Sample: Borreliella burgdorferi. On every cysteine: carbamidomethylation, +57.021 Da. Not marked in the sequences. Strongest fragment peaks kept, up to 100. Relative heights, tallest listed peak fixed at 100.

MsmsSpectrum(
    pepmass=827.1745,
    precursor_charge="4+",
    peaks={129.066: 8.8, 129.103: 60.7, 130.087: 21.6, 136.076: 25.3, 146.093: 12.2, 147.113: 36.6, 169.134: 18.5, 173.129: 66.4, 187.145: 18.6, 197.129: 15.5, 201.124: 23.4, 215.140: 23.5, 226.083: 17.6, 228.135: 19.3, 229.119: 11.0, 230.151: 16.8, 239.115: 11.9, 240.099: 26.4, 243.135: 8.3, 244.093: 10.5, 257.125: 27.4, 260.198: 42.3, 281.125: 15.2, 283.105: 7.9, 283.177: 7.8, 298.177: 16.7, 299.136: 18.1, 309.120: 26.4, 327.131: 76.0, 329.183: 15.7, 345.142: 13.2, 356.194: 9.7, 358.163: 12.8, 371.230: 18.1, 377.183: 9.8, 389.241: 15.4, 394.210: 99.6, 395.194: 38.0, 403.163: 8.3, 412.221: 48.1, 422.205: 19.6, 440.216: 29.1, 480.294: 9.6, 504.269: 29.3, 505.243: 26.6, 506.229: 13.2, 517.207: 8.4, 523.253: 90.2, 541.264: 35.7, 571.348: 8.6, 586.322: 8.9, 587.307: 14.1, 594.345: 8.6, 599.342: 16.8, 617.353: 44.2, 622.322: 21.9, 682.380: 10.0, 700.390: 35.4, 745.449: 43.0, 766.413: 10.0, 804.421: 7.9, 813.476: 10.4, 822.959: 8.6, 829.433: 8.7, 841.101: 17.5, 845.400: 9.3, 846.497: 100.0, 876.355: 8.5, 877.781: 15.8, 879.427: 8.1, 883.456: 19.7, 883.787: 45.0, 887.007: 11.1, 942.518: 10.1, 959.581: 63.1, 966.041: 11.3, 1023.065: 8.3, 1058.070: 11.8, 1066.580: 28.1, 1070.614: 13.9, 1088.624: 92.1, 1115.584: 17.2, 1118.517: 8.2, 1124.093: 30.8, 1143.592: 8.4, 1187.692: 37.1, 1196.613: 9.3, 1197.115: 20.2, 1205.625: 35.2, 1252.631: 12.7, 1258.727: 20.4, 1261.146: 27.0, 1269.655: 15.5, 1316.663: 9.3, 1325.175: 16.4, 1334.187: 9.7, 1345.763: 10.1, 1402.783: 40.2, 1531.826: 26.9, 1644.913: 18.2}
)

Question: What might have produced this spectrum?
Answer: [Glu->pyro-Glu]-ENTITVQQYDSNGTKLEGSAVEITKLDEIK
Assignment confidence: almost certain

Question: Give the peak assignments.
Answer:
129.10: y1-H2O
130.09: y1-NH3
136.08: immonium Y
147.11: y1
173.13: int TV-CO
187.15: int TI-CO
197.13: int TI-H2O
201.12: int TV
215.14: int TI
226.08: b2
228.14: int VQ
229.12: int VE
230.15: int TK
243.14: int LE
257.13: int QQ
260.20: y2
299.14: a3
309.12: b3-H2O
327.13: b3
329.18: int NTI
345.14: int EGSA
356.19: int VQQ
358.16: int LDE
371.23: y3-H2O
389.24: y3
412.22: a4
422.21: b4-H2O
440.22: b4
480.29: y8++
504.27: y4
523.25: b5-H2O
541.26: b5
594.35: y10++
599.34: y5-H2O
617.35: y5
622.32: b6-H2O
682.38: y19+++
745.45: y6
766.41: y14++
822.96: y15++
846.50: y7
879.43: b8-NH3
887.01: y16++
959.58: y8
966.04: y18++
1023.07: y19++
1058.07: y20-NH3++
1066.58: y20++
1070.61: y9-H2O
1088.62: y9
1115.58: y21-NH3++
1124.09: y21++
1187.69: y10
1196.61: y22-H2O++
1197.12: y22-NH3++
1205.63: y22++
1258.73: y11
1261.15: y23-NH3++
1269.66: y23++
1325.18: y24-NH3++
1345.76: y12
1402.78: y13
1531.83: y14
1644.91: y15

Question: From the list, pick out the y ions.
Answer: y1, y2, y3, y4, y5, y6, y7, y8, y9, y10, y11, y12, y13, y14, y15, y16, y18, y19, y20, y21, y22 and y23.

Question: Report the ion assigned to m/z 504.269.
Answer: The signal at m/z 504.269 is annotated y4: the last 4 residues (DEIK), charge 1+.

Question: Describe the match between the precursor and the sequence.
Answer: theoretical_mz=827.1741; error=+0.4 ppm.

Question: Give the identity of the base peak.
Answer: That peak, m/z 846.497, is y7: the last 7 residues (TKLDEIK), charge 1+.